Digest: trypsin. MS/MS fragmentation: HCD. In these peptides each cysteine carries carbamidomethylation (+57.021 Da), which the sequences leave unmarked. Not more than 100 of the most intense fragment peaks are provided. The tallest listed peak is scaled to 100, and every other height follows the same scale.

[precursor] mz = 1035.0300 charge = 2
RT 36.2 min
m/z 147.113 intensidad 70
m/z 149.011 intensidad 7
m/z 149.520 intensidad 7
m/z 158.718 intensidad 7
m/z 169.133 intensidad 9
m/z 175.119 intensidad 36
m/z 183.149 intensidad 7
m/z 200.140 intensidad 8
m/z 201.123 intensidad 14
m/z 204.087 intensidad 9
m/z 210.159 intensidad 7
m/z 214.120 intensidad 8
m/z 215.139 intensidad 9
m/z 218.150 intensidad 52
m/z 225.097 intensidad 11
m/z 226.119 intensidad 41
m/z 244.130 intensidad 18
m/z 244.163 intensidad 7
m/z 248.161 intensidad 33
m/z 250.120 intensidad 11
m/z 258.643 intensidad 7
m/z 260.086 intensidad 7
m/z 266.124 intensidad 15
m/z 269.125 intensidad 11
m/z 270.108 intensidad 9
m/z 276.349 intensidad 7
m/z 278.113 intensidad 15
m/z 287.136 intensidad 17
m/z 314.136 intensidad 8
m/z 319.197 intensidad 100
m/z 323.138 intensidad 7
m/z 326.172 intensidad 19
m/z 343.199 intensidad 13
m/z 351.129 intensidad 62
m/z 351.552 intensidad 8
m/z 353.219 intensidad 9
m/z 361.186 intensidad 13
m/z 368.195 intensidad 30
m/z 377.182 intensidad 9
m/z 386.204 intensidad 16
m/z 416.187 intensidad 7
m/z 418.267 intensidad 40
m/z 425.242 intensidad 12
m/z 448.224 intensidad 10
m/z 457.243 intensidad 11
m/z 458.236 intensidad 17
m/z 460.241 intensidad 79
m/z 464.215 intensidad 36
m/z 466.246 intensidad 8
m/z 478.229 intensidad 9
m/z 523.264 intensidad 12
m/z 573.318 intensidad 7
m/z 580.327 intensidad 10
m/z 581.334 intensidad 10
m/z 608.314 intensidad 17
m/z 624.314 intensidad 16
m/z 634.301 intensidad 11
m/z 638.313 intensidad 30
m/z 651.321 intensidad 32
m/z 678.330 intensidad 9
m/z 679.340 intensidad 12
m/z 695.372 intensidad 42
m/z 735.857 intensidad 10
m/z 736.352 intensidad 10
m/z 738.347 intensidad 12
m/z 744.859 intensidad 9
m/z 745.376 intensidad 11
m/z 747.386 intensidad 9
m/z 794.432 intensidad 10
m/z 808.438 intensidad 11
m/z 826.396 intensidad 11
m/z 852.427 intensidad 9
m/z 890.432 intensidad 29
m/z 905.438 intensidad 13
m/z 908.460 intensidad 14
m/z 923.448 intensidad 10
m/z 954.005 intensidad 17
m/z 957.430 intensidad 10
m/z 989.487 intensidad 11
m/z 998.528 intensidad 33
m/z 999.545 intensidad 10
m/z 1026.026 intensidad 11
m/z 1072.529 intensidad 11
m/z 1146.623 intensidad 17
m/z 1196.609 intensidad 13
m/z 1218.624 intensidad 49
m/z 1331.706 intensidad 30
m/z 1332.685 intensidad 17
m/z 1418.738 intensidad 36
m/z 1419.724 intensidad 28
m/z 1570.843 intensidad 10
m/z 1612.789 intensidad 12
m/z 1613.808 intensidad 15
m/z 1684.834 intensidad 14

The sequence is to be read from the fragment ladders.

The precursor has m/z 1035.0300 and charge 2+, which gives a neutral mass of 2068.045 Da.

y series | from C-terminus | start H2O + H+ (19.018):
y1 147.113: +128.095 = K
y2 218.150: +71.037 = A
y3 319.197: +101.047 = T
y4 418.267: +99.070 = V
y5 581.334: +163.067 = Y
y6 695.372: +114.038 = N
y7 794.432: +99.060 = V
y9 998.528: +204.096 = a gap (could be F + G, in either order)
y11 1218.624: +220.096 = a gap (could be G + Y, in either order)
y12 1331.706: +113.082 = L/I
y13 1418.738: +87.032 = S
Gap between the last y ion and the whole peptide (MH+): 650.31 = a gap, not read here

The b ions, taken from the N-terminus, build up from a proton (1.007):
b? 287.136: +286.129 = a gap, not read here
b? 386.204: +99.068 = V
b? 457.243: +71.039 = A
b? 651.321: +194.078 = a gap (could be G + H, in either order)
b? 738.347: +87.026 = S
b? 908.460: +170.113 = a gap (could be A + V, or G + L/I, in either order)

Across the two ladders, b 908.460 to the complement of y 1218.624: 57.02 = G
Across the two ladders, b 908.460 to the complement of y 998.528: 163.07 = Y

Sequence with mass gaps: (286.129 Da)VA(194.078 Da)SLGY(204.096 Da)VNYVTAK. L = Leu or Ile.

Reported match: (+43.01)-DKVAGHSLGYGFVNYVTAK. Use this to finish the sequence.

(+43.01)-DK weighs 286.128, for the gap of 286.129.
GH weighs 194.080, for the gap of 194.078.
GF weighs 204.090, for the gap of 204.096.
Calculated mass 2068.038 Da; observed 2068.045 Da.

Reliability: very high, 99%
Ion assignments:
* 319.20 = y3
* 147.11 = y1
* 218.15 = y2
* 1218.62 = y11
* 695.37 = y6
* 418.27 = y4
* 1418.74 = y13
* 998.53 = y9
* 651.32 = b6
* 638.31 = b12^2+
* 368.20 = b3-H2O
* 1331.71 = y12
* 890.43 = b9-H2O
* 287.14 = b2
* 386.20 = b3
* 278.11 = NY internal
* 266.12 = AGH internal
* 908.46 = b9
* 201.12 = y2-NH3
* 361.19 = FVN internal
* 1612.79 = y15
* 738.35 = b7
* 679.34 = b13-NH3^2+
* 457.24 = b4
* 269.13 = b2-H2O
* 225.10 = HS internal
* 250.12 = NY-CO internal
* 826.40 = b15^2+
* 634.30 = b6-NH3
* 1026.03 = p-H2O^2+
* 794.43 = y7
* 581.33 = y5
* 736.35 = b14-NH3^2+
* 735.86 = b14-H2O^2+
* 377.18 = VNY internal
* 744.86 = b14^2+
* 270.11 = b2-NH3
* 478.23 = NYVT internal
* 214.12 = VN internal
* 200.14 = y2-H2O